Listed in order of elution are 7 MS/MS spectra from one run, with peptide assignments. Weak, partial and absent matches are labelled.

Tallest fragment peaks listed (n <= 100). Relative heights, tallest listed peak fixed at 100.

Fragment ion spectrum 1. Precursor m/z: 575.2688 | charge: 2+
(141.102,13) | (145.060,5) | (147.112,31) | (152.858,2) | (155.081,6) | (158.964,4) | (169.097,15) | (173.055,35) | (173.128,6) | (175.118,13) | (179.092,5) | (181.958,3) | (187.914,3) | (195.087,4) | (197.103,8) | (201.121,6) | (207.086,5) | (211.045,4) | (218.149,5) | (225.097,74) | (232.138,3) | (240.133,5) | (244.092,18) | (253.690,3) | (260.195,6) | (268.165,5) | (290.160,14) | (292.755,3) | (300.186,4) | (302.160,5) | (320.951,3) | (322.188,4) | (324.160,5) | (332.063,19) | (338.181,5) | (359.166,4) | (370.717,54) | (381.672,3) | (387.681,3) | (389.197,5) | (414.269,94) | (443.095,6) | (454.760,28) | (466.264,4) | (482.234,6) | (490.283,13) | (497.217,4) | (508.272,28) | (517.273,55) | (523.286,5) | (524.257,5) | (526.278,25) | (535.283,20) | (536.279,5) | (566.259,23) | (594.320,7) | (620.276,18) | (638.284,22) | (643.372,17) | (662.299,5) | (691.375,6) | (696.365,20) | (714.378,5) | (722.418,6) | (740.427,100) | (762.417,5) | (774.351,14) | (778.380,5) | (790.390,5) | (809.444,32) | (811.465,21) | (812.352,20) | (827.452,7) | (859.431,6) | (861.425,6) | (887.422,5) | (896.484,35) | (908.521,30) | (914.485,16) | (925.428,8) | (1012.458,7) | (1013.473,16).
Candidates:
#1 HSLSGSS[Phospho]PGIK (confidence 60%)
#2 HSLSGS[Phospho]SPGIK (confidence 30%)
Protein's organism: Rattus norvegicus
Matched peaks (first sequence): 147.112 y1; 197.103 a2; 207.086 b2-H2O; 225.097 b2; 260.195 y2; 268.165 int. PGI; 338.181 b3; 414.269 y4; 482.234 b5; 526.278 parent-H3PO4(2+); 566.259 parent-H2O(2+); 638.284 b7-H3PO4; 714.378 y8-H3PO4; 812.352 y8; 827.452 y9-H3PO4; 914.485 y10-H3PO4; 925.428 y9; 1012.458 y10

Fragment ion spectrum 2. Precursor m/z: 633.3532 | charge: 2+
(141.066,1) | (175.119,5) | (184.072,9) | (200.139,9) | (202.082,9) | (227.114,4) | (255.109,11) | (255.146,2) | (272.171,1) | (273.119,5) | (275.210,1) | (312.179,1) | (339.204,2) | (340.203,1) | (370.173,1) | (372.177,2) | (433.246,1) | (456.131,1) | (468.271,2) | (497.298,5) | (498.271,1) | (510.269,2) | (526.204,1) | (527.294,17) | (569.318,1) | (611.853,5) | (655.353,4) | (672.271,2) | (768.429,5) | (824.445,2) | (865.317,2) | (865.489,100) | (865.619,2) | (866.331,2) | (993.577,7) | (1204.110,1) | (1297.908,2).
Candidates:
#1 [Carbamyl]-GTAKPLQPSAPR (confidence 85%)
Share of listed intensity explained: 85%
Protein's organism: Rattus norvegicus
Residues the ladder does not order: G1-T2, P8-A10
Matched peaks: 175.119 y1; 184.072 b2-H2O; 200.139 int. AK; 202.082 b2; 255.109 b3-H2O; 255.146 y2-NH3; 272.171 y2; 273.119 b3; 339.204 int. PLQ; 433.246 y8(2+); 497.298 y9(2+); 498.271 b5; 510.269 y5-NH3; 527.294 y5; 655.353 y6; 768.429 y7; 865.489 y8; 993.577 y9

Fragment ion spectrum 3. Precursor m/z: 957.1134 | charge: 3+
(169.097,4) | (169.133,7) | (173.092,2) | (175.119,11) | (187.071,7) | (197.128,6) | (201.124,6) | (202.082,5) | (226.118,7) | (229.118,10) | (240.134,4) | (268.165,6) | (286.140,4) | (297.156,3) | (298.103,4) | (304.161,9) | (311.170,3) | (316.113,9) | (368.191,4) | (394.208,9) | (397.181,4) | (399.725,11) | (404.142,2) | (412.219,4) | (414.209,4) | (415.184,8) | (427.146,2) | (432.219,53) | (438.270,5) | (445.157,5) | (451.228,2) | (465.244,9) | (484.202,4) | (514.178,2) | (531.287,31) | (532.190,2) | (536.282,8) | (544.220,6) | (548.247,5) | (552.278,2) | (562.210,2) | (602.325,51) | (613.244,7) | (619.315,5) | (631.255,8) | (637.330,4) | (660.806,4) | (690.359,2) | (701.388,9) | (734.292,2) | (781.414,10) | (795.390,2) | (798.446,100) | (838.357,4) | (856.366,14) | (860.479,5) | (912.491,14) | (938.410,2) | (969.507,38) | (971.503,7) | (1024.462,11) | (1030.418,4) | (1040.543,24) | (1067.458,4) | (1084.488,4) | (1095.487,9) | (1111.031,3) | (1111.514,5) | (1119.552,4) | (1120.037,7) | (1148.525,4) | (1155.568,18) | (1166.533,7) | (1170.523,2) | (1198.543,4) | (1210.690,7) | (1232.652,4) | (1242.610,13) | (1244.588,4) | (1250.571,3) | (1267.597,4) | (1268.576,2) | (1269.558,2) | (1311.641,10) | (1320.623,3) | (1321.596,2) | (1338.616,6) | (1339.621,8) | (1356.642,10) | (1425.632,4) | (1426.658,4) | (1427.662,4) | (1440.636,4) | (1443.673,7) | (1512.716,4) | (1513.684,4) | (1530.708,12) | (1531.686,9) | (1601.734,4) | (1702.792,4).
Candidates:
#1 VEGEESPAGPAAATASSNSDAGNPVAVQER via the M+1 peak (confidence 99%)
Share of listed intensity explained: 82%
Protein's organism: Rattus norvegicus
Residues the ladder does not order: V1-E2, P7-G9, P10-A11
Matched peaks: 169.097 int. PA; 169.133 int. PV-CO; 173.092 int. AT; 175.119 y1; 187.071 int. EG; 197.128 int. PV; 201.124 a2; 202.082 int. SN; 226.118 int. PAG; 229.118 b2; 240.134 int. PAA; 268.165 int. PVA; 286.140 b3; 297.156 int. AGPA; 298.103 int. EGE-H2O; 304.161 y2; 311.170 int. NPV; 316.113 int. EGE; 368.191 int. GNPV; 394.208 int. PAGPA; 399.725 y7(2+); 404.142 int. SNSD; 412.219 int. PAAAT; 414.209 y3-H2O; 415.184 b4; 432.219 y3; 445.157 int. EGEE; 465.244 int. PAGPAA; 531.287 y4; 544.220 b5; 602.325 y5; 613.244 b6-H2O; 631.255 b6; 701.388 y6; 781.414 y7-NH3; 798.446 y7; 838.357 b9-H2O; 856.366 b9; 912.491 y8; 969.507 y9; 1024.462 b11; 1040.543 y10; 1095.487 b12; 1111.031 y24-NH3(2+); 1119.552 y24(2+); 1148.525 b13-H2O; 1155.568 y11; 1166.533 b13; 1242.610 y12; 1267.597 b14; 1320.623 y28(2+); 1338.616 b15; 1339.621 y13-NH3; 1356.642 y13; 1425.632 b16; 1426.658 y14-NH3; 1427.662 y14-NH3+i; 1443.673 y14; 1512.716 y15-H2O; 1513.684 y15-NH3; 1530.708 y15; 1601.734 y16; 1702.792 y17

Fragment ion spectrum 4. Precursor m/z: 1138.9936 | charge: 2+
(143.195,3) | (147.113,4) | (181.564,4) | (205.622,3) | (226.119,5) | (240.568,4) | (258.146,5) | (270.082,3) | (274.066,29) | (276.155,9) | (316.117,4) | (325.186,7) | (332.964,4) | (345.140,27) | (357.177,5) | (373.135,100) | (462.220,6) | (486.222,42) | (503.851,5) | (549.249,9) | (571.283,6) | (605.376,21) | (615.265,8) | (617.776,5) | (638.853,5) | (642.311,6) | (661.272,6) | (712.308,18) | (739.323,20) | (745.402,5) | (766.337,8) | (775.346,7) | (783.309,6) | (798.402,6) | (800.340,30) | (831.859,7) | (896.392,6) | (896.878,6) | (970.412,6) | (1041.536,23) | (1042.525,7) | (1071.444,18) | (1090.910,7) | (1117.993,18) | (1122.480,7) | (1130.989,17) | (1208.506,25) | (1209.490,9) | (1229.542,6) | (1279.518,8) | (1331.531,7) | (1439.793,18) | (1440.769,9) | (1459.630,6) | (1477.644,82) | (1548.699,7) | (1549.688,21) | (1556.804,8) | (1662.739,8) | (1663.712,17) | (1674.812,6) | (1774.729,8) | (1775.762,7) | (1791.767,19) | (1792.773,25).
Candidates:
#1 [Carbamyl]-DDVIENAPTAHTEEYSGEEK (confidence 90%)
Share of listed intensity explained: 64%
Residues the ladder does not order: D1-D2, P8-A10, G17-E18
Matched peaks: 147.113 y1; 258.146 y2-H2O; 274.066 b2; 276.155 y2; 345.140 a3; 357.177 int. IEN; 373.135 b3; 462.220 y4; 486.222 b4; 549.249 y5; 615.265 b5; 712.308 y6; 739.323 y13(2+); 766.337 y14-NH3(2+); 783.309 b7-NH3; 800.340 b7; 831.859 y15(2+); 896.392 y16(2+); 970.412 y8; 1071.444 y9; 1208.506 y10; 1459.630 y13-H2O; 1477.644 y13; 1548.699 y14; 1662.739 y15; 1774.729 y16-NH3; 1791.767 y16; 1792.773 y16+i

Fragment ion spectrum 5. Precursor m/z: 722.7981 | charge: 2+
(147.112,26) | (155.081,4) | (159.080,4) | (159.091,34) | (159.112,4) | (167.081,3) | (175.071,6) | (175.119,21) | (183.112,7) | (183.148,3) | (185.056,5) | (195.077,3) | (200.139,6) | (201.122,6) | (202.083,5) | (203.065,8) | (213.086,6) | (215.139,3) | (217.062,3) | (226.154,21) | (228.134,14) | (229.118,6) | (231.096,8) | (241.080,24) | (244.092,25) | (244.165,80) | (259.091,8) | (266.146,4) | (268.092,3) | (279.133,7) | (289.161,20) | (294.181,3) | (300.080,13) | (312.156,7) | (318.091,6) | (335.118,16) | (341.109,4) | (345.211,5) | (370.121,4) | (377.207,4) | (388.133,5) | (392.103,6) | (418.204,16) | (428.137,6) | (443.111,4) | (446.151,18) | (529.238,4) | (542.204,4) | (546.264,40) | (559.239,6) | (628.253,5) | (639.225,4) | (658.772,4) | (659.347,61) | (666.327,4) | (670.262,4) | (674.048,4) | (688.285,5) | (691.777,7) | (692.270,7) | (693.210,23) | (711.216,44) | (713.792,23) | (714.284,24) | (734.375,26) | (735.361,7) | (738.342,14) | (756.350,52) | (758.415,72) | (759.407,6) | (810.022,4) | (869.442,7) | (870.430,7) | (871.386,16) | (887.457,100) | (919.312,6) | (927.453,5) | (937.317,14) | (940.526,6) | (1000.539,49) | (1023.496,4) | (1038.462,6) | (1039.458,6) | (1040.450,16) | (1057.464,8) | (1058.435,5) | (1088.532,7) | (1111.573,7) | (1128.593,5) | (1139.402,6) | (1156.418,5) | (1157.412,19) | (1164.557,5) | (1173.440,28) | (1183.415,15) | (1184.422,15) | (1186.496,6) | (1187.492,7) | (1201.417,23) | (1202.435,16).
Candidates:
#1 EEEWDPEYTPK plus a sodium ion in place of a proton (+21.982 Da), site not determined (confidence 90%)
Matched peaks: 147.112 y1; 159.091 imm(W); 226.154 y2-H2O; 231.096 a2; 241.080 b2-H2O; 244.165 y2; 259.091 b2; 345.211 y3; 370.121 b3-H2O; 388.133 b3; 529.238 y8(2+); 693.210 b5-H2O; 711.216 b5; 713.792 parent-H2O(2+); 714.284 parent-NH3(2+); 734.375 y6; 871.386 y7; 919.312 b7-H2O; 937.317 b7; 1039.458 y8-H2O; 1040.450 y8-NH3; 1057.464 y8; 1173.440 a9; 1183.415 b9-H2O; 1184.422 b9-H2O+i; 1186.496 y9; 1187.492 y9+i; 1201.417 b9

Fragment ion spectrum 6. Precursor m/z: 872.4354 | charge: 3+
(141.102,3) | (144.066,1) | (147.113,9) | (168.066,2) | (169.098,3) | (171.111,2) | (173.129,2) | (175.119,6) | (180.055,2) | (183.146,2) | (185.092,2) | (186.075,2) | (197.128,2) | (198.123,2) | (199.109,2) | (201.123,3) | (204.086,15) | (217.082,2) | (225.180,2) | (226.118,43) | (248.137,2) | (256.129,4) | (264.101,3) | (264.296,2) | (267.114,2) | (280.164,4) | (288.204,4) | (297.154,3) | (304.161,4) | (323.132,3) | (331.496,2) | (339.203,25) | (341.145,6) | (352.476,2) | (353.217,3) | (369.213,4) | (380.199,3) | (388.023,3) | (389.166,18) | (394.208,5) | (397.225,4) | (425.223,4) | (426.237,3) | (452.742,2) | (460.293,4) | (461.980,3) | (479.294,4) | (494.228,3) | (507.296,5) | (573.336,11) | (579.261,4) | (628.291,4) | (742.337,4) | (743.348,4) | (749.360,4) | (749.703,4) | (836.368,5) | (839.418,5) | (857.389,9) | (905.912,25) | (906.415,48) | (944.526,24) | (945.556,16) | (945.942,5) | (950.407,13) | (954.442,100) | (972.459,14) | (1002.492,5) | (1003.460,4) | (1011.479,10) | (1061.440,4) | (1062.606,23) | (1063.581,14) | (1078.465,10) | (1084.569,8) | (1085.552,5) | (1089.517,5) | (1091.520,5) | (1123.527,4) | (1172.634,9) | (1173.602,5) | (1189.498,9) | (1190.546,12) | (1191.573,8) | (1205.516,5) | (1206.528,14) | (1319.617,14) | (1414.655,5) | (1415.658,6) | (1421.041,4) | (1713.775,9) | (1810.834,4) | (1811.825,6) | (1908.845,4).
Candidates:
#1 LSPAPQLPPPSDSHTSYYSESVVR via the M+1 peak (confidence 99%)
Share of listed intensity explained: 42%
Residues the ladder does not order: L1-S2, P3-A4, P5-L7, P10-D12, S13-H14, Y18-E20, S21-V23
Matched peaks: 173.129 a2; 175.119 y1; 201.123 b2; 256.129 int. SPA; 280.164 b3-H2O; 297.154 int. APQ; 339.203 int. PQL; 369.213 b4; 394.208 int. PAPQ; 460.293 y4; 494.228 int. PPPSD; 507.296 int. PAPQL; 839.418 y7; 857.389 y15(2+); 905.912 y16(2+); 906.415 y16(2+)+i; 945.942 y17-NH3(2+); 954.442 y17(2+); 1002.492 y8; 1089.517 y9; 1123.527 y20(2+); 1190.546 y10; 1414.655 y12; 1415.658 y12+i; 1713.775 y15; 1810.834 y16; 1811.825 y16+i

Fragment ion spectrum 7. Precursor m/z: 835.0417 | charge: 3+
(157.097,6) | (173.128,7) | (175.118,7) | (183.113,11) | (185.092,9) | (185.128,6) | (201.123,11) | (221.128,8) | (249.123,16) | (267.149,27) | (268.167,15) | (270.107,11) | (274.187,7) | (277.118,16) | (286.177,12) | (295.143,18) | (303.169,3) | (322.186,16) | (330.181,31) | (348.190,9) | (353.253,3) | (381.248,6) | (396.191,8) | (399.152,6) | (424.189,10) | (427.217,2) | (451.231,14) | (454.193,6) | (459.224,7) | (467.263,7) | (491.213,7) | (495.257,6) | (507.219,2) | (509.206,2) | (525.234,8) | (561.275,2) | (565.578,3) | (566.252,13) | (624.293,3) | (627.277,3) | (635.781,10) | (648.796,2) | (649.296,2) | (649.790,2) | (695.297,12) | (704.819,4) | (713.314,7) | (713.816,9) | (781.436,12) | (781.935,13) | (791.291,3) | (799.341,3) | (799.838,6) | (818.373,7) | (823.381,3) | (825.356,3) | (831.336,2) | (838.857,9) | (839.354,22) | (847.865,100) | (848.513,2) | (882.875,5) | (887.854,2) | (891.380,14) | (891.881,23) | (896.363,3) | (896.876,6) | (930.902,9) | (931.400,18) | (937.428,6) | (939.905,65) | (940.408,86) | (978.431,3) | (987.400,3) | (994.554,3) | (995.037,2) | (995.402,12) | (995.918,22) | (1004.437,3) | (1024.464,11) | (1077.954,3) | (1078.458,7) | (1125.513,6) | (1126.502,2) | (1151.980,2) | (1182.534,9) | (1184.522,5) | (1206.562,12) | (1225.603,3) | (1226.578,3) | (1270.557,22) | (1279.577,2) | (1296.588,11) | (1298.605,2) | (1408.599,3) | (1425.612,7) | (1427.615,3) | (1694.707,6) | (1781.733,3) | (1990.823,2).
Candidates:
#1 VTFFEPSPGDENGTSNKEDEFR via the M+1 peak (confidence 99%)
Share of listed intensity explained: 77%
Protein's organism: Rattus norvegicus
Residues the ladder does not order: V1-T2, G9-D10
Matched peaks: 157.097 int. PS-CO; 173.128 a2; 175.118 y1; 183.113 b2-H2O; 185.092 int. PS; 201.123 b2; 221.128 int. TF-CO; 249.123 int. TF; 267.149 int. FF-CO; 270.107 int. PGD; 277.118 int. FE; 295.143 int. FF; 322.186 y2; 330.181 b3-H2O; 348.190 b3; 396.191 int. TFF; 399.152 int. PGDE; 424.189 int. FFE; 451.231 y3; 454.193 int. PSPGD; 467.263 a4; 495.257 b4; 525.234 int. TFFE; 566.252 y4; 624.293 b5; 648.796 y11(2+); 649.296 y11(2+)+i; 695.297 y5; 713.314 y12(2+); 713.816 y12(2+)+i; 799.341 y14(2+); 799.838 y14(2+)+i; 823.381 y6; 838.857 y15-H2O(2+); 839.354 y15-NH3(2+); 847.865 y15(2+); 882.875 y16-NH3(2+); 891.380 y16(2+); 891.881 y16(2+)+i; 930.902 y17-H2O(2+); 931.400 y17-NH3(2+); 937.428 y7; 939.905 y17(2+); 940.408 y17(2+)+i; 995.918 y18-NH3(2+); 1004.437 y18(2+); 1024.464 y8; 1077.954 y19(2+); 1078.458 y19(2+)+i; 1125.513 y9; 1182.534 y10; 1279.577 y11-NH3; 1296.588 y11; 1408.599 y12-NH3; 1425.612 y12; 1694.707 y15; 1781.733 y16; 1990.823 y18-NH3

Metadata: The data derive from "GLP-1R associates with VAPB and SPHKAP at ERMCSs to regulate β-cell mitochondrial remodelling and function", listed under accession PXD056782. Source species: Rattus norvegicus. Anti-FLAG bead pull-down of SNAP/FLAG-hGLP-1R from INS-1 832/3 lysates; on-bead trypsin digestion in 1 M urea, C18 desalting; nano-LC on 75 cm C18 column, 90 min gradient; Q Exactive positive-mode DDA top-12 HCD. Sample details: material: beta cell line (insulinoma cells); extract: anti-FLAG co-immunoprecipitate, on-bead tryptic digest. Enzyme: trypsin. Instrument: Q Exactive (fragmentation by HCD).